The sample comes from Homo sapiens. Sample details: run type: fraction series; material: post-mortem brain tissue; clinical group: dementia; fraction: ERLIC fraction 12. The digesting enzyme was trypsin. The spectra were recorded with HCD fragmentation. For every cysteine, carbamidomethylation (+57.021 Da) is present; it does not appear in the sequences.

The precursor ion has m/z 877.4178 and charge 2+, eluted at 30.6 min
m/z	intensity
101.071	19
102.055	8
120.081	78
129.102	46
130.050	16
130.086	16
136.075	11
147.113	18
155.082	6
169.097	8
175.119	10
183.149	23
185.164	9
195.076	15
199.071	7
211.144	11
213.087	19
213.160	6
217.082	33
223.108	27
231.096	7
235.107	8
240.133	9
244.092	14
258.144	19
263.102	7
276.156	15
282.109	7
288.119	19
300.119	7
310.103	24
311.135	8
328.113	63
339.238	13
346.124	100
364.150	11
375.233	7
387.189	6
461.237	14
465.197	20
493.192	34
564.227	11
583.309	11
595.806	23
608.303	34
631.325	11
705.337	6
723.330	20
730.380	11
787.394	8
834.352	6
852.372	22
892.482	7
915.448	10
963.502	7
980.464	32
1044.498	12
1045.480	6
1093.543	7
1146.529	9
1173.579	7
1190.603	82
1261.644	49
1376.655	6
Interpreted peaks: {"b3": 346.124, "y10": 1190.603, "immonium F": 120.081, "b3-H2O": 328.113, "y11": 1261.644, "y1-H2O": 129.102, "b4": 493.192, "y5": 608.303, "internal-TD": 217.082, "y8": 980.464, "internal-PI-CO": 183.149, "y10++": 595.806, "y7": 852.372, "y6": 723.330, "a4": 465.197, "y2-H2O": 258.144, "b2-H2O": 213.087, "immonium Q": 101.071, "y1": 147.113, "b1": 130.050, "y1-NH3": 130.086, "y2": 276.156, "y4": 461.237, "internal-PIK": 339.238, "b5": 564.227, "internal-PI": 211.144, "internal-PIKEDF": 730.380, "internal-PIKED": 583.309, "y11++": 631.325, "internal-TDF": 364.150, "b10": 1146.529, "internal-DF-CO": 235.107, "a1": 102.055, "internal-AP": 169.097, "y10-NH3": 1173.579, "internal-DF": 263.102, "internal-TD-H2O": 199.071, "b2": 231.096, "y9": 1093.543, "y3-NH3": 387.189}
Proposed sequence: (ac)-STDFAPIKEDFGQEK (0.99)
Molecular formula: C78H116N18O28
Calculated monoisotopic mass: 1752.8206 Da
Precursor error: +0.2 ppm
Explained intensity: 79%
From protein: Microtubule-associated protein 1B (MAP1B, P46821)
Location: 1462-1476
Measured neutral mass: 1752.821 Da